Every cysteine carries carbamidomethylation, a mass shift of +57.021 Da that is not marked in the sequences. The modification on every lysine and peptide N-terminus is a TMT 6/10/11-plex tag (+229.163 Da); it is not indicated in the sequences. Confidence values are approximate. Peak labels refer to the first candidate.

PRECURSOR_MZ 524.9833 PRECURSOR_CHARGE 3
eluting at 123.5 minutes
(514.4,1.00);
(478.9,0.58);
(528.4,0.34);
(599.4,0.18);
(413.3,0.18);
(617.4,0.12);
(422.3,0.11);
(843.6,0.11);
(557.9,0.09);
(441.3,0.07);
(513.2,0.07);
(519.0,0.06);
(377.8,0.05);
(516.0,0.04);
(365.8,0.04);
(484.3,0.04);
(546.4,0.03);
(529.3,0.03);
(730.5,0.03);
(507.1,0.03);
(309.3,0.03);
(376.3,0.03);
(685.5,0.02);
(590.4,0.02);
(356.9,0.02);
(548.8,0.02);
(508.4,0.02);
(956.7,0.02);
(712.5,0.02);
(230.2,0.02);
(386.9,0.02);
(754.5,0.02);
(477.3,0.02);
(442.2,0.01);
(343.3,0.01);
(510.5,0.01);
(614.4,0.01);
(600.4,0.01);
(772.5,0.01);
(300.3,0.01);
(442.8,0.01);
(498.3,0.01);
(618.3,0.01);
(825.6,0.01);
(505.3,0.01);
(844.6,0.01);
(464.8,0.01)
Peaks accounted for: 376.3 y1 +K, 546.4 y3 +ST(-h2o), 617.4 y4 +A, 309.3 y4 2+, 730.5 y5 +I, 365.8 y5 2+, 685.5 b5, 772.5 b6 +S, 843.6 b7 +A, 422.3 b7 2+, 956.7 b8 +I, 478.9 b8 2+, 514.4 b9 2+ +A, 557.9 b10 2+ +S, 441.3 y2-H2O, 377.8 b6-H2O 2+, 413.3 b7-H2O 2+, 548.8 b10-H2O 2+, 590.4 b11-H2O 2+, 599.4 b11 2+ or y4-H2O, 519.0 precursor-H2O 3+, 442.2 y2-H2O 13C, 618.3 y4 13C, 844.6 b7 13C
Proposed peptides:
- AEALASAIAST(-h2o)K (confidence 0.75)
- AEALASAIAS(-h2o)TK (confidence 0.15)
Localization is not certain.
Taxon: Homo sapiens; Precursor neutral mass: 1571.928 Da

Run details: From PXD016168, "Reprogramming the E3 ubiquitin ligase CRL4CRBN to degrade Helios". Origin (species): Homo sapiens. Sample details: run type: fraction series; strain: Jurkat; material: cells; health: T-cell acute lymphoblastic leukemia cell line; time: 4 hours; tmt channels: vehicle (DMSO) x3, ALV1 1 µM, ALV2 1 µM; fraction: 12. Proteins were cut into peptides with trypsin. Fragmentation: CID; instrument: Orbitrap Fusion Lumos. Fragment masses are of low resolution, good to about 0.5 m/z.